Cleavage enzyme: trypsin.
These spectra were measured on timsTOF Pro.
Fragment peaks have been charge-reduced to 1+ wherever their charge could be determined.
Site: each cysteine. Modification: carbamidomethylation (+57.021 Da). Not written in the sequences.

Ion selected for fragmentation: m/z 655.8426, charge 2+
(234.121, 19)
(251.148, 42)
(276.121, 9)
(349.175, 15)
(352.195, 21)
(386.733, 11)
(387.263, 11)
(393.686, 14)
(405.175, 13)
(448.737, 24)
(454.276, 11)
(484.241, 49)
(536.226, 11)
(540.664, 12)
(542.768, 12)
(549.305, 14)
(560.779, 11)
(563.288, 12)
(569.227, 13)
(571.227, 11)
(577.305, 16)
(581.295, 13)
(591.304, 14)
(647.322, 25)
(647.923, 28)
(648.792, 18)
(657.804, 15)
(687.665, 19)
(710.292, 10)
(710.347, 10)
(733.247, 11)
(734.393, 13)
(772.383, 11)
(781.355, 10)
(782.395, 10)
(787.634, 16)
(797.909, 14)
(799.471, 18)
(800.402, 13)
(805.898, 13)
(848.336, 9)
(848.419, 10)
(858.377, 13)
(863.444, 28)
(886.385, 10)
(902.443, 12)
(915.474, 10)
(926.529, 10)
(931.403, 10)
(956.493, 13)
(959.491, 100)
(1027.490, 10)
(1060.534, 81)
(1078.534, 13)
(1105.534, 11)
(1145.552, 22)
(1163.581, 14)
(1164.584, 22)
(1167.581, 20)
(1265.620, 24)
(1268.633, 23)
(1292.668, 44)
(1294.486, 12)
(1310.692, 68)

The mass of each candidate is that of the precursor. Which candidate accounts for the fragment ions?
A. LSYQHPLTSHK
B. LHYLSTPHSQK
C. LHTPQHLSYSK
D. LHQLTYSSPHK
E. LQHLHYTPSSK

Best fit: C
The b and y ions that match come to 1 for A, 3 for B, 8 for C, 3 for D and 1 for E.

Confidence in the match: 98%
Peak annotations: 484.241 y_4, 734.393 y_6, 959.491 y_8, 1060.534 y_9, 251.148 b_2, 352.195 b_3, 577.305 b_5, 1164.584 b_10, 349.175 b_6-NH3^2, 448.737 b_8-H2O^2, 647.322 parent-NH3^2, 563.288 internal PQHLS